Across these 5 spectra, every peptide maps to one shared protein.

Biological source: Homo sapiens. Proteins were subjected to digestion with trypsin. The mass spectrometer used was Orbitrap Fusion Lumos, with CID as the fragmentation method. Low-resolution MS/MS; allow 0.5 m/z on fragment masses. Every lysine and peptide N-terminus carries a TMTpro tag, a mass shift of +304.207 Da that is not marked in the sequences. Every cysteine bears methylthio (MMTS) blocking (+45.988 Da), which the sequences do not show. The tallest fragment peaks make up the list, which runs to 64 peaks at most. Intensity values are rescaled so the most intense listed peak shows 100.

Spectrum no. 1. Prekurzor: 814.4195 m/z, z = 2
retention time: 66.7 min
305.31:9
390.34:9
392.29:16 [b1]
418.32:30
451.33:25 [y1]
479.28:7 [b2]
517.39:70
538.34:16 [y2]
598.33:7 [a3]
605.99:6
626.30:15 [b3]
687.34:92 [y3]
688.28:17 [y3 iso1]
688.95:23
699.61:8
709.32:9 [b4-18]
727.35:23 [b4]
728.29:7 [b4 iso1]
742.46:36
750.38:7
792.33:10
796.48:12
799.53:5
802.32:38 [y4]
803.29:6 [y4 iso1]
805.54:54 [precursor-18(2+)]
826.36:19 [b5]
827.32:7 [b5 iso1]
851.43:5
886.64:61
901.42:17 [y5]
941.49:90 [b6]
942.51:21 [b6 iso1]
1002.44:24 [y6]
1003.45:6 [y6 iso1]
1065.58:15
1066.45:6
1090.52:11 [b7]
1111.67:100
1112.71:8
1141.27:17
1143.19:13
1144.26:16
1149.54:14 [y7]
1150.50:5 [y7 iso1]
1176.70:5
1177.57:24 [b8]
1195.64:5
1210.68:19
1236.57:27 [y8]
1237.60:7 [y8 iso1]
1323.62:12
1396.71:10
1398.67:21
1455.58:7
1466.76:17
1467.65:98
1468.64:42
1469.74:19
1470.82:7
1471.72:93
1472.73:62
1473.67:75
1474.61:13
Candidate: SSFTVDCSK
Confidence: confident
Other contenders: nothing close

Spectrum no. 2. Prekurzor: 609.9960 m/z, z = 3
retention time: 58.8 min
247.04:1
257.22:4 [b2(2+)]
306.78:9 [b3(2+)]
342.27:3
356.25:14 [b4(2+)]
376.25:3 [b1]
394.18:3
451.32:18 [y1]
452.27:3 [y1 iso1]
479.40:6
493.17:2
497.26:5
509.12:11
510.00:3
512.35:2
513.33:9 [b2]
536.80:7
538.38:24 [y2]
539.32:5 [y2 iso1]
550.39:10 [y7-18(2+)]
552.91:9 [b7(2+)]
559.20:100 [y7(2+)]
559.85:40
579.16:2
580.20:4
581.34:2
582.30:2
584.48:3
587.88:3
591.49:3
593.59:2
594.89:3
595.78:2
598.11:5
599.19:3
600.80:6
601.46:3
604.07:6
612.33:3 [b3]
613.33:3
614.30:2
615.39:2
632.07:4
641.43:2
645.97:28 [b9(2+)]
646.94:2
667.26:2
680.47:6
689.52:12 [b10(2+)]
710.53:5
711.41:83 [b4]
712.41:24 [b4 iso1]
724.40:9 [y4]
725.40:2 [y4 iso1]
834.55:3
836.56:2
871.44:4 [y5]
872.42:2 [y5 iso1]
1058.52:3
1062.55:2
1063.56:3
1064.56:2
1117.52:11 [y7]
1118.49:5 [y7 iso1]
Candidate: AHVVPCFDASK
Confidence: confident
Other contenders: nothing close

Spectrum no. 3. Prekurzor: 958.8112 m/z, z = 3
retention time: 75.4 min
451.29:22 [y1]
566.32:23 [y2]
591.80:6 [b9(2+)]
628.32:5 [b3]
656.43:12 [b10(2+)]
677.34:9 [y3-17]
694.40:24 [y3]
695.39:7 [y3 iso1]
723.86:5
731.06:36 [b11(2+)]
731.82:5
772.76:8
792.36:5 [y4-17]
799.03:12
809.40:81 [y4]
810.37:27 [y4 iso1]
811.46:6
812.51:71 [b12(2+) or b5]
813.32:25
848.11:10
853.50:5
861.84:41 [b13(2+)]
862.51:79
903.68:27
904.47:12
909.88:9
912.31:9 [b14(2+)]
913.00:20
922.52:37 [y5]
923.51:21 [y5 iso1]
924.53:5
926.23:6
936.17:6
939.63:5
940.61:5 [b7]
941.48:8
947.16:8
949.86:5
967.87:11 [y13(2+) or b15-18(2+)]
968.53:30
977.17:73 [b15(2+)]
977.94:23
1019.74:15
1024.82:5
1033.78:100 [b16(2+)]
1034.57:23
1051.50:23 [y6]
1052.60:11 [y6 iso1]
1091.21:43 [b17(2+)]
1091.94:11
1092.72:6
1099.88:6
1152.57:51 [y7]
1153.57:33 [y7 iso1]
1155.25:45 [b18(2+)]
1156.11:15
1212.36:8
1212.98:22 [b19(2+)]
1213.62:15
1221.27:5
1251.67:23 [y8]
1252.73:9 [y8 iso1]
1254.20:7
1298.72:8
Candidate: VHSPSGALEECYVTEIDQDK
Confidence: confident
Other contenders: nothing close

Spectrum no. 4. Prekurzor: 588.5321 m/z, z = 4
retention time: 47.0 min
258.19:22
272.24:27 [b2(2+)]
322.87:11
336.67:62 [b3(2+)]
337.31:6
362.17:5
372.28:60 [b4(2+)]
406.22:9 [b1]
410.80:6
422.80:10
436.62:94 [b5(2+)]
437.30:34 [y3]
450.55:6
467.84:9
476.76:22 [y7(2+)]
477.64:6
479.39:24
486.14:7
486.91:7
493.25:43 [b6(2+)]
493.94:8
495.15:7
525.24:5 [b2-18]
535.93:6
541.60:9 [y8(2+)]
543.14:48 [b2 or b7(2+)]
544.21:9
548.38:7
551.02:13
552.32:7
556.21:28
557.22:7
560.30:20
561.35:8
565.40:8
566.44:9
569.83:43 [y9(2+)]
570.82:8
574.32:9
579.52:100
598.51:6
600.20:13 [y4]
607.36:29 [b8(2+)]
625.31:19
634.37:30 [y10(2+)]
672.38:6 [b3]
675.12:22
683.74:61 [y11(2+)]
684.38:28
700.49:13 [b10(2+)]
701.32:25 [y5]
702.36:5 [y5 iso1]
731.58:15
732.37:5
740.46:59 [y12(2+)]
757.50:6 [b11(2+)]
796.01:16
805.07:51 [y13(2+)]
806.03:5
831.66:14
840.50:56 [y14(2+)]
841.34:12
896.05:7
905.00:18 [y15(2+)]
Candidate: THEAEIVEGENHTYCIR
Confidence: confident
Other contenders: nothing close

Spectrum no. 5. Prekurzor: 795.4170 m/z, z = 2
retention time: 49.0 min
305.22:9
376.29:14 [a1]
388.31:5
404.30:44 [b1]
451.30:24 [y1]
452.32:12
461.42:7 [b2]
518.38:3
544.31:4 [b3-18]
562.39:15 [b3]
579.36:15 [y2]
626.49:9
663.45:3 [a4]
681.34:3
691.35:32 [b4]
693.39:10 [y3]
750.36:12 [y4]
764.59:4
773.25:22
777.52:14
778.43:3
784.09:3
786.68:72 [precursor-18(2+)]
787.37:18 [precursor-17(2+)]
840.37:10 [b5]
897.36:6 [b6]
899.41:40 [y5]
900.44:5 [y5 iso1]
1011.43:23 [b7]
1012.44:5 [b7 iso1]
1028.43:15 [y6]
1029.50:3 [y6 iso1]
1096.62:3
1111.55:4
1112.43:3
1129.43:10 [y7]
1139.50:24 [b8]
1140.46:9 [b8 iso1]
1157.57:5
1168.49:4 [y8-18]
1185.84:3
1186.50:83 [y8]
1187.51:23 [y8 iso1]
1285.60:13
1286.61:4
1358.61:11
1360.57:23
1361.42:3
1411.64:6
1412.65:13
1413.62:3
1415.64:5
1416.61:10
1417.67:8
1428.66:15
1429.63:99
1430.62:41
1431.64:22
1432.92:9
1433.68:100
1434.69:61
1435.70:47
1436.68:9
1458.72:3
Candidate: VGTECGNQK
Confidence: confident
Other contenders: nothing close

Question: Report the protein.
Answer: Filamin-A (FLNA, P21333).